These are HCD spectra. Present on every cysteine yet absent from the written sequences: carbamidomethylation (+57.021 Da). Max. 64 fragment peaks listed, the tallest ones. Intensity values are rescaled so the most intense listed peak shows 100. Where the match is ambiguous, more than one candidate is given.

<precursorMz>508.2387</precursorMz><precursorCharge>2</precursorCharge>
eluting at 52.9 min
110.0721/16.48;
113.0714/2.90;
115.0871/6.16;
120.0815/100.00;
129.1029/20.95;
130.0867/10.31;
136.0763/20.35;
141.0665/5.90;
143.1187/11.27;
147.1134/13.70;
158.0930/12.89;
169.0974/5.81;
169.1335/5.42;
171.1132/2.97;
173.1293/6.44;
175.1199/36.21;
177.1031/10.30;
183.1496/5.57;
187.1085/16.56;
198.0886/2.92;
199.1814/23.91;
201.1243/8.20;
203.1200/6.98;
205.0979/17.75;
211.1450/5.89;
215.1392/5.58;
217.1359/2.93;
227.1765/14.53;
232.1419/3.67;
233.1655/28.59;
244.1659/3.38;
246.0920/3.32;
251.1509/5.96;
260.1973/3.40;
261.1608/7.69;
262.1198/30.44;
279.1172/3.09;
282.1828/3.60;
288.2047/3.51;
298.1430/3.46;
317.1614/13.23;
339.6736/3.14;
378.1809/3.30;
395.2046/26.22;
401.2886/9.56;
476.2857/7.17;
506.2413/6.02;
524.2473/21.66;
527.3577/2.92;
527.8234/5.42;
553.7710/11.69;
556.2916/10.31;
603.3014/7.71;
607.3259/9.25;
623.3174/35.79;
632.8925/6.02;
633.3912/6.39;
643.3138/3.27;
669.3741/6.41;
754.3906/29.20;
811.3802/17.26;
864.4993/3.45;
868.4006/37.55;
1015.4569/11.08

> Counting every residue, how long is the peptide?
Peptide length = 9 residues.

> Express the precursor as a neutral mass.
1014.463 Da = 2 × (m/z − 1.00728).

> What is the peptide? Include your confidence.
FGGMVEYGR
Est. probability: 99%
Other candidates: nothing close

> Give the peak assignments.
120.0815 imm F
136.0763 imm Y
158.0930 y1-NH3
175.1199 y1
177.1031 a2
205.0979 b2
232.1419 y2
246.0920 internal GGM
262.1198 b3
378.1809 y3-NH3
395.2046 y3
506.2413 y4-H2O
524.2473 y4
623.3174 y5
811.3802 y7
868.4006 y8

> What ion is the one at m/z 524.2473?
m/z 524.2473 is y4: the last 4 residues (EYGR), charge 1+.

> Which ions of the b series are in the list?
b2 and b3.